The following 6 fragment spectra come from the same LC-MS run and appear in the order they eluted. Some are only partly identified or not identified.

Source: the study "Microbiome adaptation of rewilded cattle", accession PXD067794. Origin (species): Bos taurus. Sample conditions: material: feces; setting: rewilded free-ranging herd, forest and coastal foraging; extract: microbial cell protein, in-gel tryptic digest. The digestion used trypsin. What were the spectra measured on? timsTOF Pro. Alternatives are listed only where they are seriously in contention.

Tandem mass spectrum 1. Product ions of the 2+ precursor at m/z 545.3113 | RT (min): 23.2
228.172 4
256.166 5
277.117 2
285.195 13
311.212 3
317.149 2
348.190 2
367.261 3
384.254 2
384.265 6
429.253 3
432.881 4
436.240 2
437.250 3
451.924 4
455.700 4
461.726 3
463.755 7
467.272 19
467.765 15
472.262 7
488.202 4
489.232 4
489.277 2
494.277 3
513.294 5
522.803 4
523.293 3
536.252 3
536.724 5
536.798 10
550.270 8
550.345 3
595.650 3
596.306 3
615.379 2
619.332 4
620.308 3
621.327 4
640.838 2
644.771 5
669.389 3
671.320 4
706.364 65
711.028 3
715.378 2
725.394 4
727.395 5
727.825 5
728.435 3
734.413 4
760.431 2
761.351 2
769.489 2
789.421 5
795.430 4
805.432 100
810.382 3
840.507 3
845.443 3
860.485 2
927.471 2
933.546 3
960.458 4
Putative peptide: (cam)-VKVGVNGFGR
Confidence: less likely
What each peak is: {"228.172": "int KV", "256.166": "int VGV", "285.195": "b2", "384.265": "b3", "436.240": "y4", "467.272": "y9(2+)", "536.798": "prec-NH3(2+)", "550.270": "y5", "706.364": "y7", "805.432": "y8", "933.546": "y9"}

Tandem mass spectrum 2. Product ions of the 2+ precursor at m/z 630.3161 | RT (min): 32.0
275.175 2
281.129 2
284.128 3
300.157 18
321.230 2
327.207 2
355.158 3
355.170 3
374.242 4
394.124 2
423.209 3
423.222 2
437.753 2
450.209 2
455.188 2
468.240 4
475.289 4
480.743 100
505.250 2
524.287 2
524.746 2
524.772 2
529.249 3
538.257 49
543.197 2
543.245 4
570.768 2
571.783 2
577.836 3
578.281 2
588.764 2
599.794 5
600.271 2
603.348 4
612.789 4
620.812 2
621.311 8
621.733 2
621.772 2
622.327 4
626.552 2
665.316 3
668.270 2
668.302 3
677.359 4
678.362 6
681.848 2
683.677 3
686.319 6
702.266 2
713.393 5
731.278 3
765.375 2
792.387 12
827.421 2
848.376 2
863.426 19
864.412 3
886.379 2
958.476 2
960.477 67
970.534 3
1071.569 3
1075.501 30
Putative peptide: ALDPADW(ox)TVQK
Confidence: highly likely
Matched intensity: 73%
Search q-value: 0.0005
What each peak is: {"275.175": "y2", "300.157": "b3", "374.242": "y3", "423.209": "y7-H2O(2+)", "468.240": "b5", "475.289": "y4", "480.743": "y8(2+)", "529.249": "y9-H2O(2+)", "538.257": "y9(2+)", "621.311": "prec-H2O(2+)", "677.359": "y5", "686.319": "int PADW(ox)TV", "792.387": "y6", "863.426": "y7", "886.379": "b8", "960.477": "y8", "1075.501": "y9"}

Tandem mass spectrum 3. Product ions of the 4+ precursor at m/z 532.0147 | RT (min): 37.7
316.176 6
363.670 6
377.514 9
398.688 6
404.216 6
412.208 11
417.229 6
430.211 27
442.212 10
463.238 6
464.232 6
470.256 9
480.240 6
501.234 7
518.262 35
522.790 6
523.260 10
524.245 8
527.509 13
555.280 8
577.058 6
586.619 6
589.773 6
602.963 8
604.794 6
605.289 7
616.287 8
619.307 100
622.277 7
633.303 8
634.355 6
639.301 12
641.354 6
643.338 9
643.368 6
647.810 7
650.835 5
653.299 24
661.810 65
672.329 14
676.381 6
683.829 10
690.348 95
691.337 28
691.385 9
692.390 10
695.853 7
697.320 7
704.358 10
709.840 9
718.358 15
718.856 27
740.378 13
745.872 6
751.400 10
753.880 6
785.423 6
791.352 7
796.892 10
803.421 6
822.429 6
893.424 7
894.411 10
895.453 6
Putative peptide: KWDPYKQ(deam)GFGNIATNAEGK
Confidence: more likely than not
Alternative assignments: KWDPYKQGFGN(deam)IATNAEGK, less likely
What each peak is, taking the likeliest candidate: {"404.216": "y4", "412.208": "b3-H2O", "430.211": "b3", "501.234": "y5-NH3", "518.262": "y5", "527.509": "prec-H2O(4+)", "604.794": "b10(2+)", "619.307": "y6", "653.299": "b11-NH3(2+)", "661.810": "b11(2+)", "672.329": "y7-H2O", "690.348": "y7", "709.840": "b12-NH3(2+)", "718.358": "b12(2+)", "753.880": "b13(2+)", "785.423": "y8-H2O", "803.421": "y8"}

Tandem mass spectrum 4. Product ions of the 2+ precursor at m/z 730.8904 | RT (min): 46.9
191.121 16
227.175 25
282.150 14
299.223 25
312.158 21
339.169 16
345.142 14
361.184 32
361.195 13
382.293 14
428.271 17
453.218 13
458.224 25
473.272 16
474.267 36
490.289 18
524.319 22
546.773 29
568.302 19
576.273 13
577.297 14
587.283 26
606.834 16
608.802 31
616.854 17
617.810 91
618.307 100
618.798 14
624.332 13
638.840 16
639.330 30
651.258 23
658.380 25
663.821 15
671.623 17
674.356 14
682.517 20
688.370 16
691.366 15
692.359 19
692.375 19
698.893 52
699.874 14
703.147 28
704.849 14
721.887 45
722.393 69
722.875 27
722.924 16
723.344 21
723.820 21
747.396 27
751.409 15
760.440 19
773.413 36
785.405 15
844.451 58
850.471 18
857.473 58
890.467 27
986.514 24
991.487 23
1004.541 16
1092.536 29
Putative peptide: none found

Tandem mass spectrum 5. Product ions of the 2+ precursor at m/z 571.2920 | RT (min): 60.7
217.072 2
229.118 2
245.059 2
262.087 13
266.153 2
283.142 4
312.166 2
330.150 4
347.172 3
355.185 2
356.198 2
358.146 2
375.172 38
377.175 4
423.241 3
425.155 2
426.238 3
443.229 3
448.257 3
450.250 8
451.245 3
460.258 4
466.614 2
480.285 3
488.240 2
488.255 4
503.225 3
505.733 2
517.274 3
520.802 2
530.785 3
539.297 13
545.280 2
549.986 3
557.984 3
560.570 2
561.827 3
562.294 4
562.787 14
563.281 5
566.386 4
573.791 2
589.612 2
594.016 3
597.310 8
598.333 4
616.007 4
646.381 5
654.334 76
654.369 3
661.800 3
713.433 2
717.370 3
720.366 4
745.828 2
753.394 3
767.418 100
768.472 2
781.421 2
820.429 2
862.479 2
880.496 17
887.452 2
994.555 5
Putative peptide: M(ox)NLLHQVS(fo)R
Confidence: highly likely
Matched intensity: 67%
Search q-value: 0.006
What each peak is: {"245.059": "b2-NH3", "262.087": "b2", "347.172": "a3", "358.146": "b3-NH3", "375.172": "b3", "460.258": "a4", "488.255": "b4", "517.274": "y4", "539.297": "prec-CH4SO(2+)", "562.294": "prec-H2O(2+)", "562.787": "prec-NH3(2+)", "654.334": "y5", "767.418": "y6", "880.496": "y7", "994.555": "y8"}

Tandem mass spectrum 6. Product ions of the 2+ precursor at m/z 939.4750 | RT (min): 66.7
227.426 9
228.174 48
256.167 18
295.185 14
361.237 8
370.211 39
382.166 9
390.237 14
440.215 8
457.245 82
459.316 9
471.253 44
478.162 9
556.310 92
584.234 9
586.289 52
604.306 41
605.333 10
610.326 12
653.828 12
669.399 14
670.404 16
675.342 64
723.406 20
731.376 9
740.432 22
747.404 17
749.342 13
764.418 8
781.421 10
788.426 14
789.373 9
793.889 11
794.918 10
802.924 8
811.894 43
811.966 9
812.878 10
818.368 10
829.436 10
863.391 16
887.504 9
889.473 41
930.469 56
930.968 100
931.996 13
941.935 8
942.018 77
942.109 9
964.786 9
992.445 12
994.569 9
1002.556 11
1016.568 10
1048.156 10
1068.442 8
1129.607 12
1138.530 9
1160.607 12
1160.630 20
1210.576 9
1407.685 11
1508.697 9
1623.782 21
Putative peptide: (cam)-VVNTDYNQFAIVYFK
Confidence: more likely than not
What each peak is: {"228.174": "a2", "256.167": "b2", "370.211": "b3", "440.215": "y3-NH3", "457.245": "y3", "471.253": "b4", "556.310": "y4", "586.289": "b5", "669.399": "y5", "723.406": "y6-NH3", "740.432": "y6", "749.342": "b6", "811.894": "y13(2+)", "863.391": "b7", "887.504": "y7", "930.469": "prec-H2O(2+)", "930.968": "prec-NH3(2+)", "1129.607": "y9", "1138.530": "b9", "1407.685": "y11"}